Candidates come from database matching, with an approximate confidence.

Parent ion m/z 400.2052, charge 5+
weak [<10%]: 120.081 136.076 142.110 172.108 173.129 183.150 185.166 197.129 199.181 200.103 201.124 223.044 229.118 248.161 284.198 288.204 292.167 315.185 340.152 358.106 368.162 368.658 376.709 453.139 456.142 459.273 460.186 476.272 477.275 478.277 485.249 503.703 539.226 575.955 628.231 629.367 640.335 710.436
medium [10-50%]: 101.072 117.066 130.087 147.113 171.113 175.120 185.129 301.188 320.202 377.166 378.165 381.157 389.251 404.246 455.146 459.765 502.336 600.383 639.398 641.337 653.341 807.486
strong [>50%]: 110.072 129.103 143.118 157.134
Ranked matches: {"ALSGTNHEHDQPAHLTLR": "secure, 99%"}
Modified residues: none; Molecular formula: C84H133N29O28; Theoretical neutral mass: 1995.9875 Da; Error: +1.1 ppm; Intensity explained: 35%; From protein: Electron transfer flavoprotein-ubiquinone oxidoreductase, mitochondrial (ETFDH, Q16134); Measured neutral mass: 1995.990 Da; Order not shown by the fragments: A1-L2, G4-N6, H7-Q11
Peak annotations: 101.07 Q immonium, 110.07 H immonium, 157.13 a2, 175.12 y1, 185.13 b2, 288.20 y2, 320.20 y5++, 389.25 y3, 404.25 y7++, 459.27 y8-H2O++, 459.77 y8-NH3++, 485.25 y12+++, 502.34 y4, 575.96 y15+++, 639.40 y5, 710.44 y6, 807.49 y7

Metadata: Sample source (organism): Homo sapiens. Recorded for this sample: material: liver tissue; method: LC-MS/MS, Q Exactive HF. Fragmentation was done with HCD.